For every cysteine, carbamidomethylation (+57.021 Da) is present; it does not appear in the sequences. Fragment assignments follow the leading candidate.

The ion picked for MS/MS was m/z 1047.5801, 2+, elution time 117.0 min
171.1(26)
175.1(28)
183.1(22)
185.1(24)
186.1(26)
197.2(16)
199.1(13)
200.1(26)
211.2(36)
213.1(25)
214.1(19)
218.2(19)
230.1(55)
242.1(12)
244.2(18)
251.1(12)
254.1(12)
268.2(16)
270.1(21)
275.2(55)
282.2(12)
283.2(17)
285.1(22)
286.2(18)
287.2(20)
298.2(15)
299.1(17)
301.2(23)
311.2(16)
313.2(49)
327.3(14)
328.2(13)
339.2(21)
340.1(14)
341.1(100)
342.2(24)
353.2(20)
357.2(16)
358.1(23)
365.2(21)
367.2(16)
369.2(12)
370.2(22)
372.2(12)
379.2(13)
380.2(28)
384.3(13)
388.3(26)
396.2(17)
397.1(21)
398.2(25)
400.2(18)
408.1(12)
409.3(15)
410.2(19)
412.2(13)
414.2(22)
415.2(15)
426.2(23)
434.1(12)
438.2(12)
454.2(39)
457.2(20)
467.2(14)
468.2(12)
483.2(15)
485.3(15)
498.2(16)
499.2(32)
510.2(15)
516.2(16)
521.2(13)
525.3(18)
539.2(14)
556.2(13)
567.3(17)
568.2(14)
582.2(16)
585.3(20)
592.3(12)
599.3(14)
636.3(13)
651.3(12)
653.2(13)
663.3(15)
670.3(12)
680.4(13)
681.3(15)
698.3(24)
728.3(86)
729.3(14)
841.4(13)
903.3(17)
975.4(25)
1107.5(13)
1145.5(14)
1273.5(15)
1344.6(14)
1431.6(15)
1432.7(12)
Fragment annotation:
728.3 → y7
275.2 → y3
171.1 → b2
200.1 → y2-H2O
388.3 → y4
698.3 → b7
285.1 → b3
457.2 → b5
585.3 → b6
218.2 → y2
400.2 → b4
567.3 → b6-H2O
268.2 → b3-NH3
681.3 → b7-NH3
729.3 → y7+i
680.4 → b7-H2O
841.4 → y8
372.2 → a4
Top candidate: AVNDGKLAATIAQLPDQIGAK
Confidence: 99%
Mods: none
Chemical formula: C91H156N26O30
Monoisotopic mass: 2093.1481 Da
Precursor mass error: -1.2 ppm

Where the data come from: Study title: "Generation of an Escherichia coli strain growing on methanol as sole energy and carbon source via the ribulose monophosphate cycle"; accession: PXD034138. In terms of species, the sample is from Escherichia coli. Conditions of this sample: material: cells. Digest: trypsin. Instrument of acquisition: Orbitrap Fusion Lumos. Expect fragment mass errors of up to 0.5 m/z.